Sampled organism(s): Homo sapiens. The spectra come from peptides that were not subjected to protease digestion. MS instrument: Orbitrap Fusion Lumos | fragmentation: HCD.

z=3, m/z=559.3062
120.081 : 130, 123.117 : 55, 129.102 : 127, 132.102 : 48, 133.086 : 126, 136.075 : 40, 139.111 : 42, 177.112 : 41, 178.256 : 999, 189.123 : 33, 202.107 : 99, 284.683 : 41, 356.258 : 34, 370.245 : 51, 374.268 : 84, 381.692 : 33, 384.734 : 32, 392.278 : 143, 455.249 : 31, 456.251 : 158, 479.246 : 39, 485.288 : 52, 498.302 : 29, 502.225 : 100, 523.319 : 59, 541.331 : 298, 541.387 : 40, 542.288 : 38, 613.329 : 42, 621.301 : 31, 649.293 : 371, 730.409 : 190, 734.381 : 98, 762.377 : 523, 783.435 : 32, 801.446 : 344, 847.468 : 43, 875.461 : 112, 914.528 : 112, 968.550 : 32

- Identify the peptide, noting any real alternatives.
  RSEEFLIAGKLQDGL, 0.99

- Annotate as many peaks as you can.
  120.081 immonium F; 132.102 y1; 189.123 y2; 370.245 int KLQ; 381.692 b6++; 502.225 b4; 621.301 a5; 649.293 b5; 730.409 y7; 734.381 a6; 762.377 b6; 783.435 y8-H2O; 801.446 y8; 847.468 a7; 875.461 b7; 914.528 y9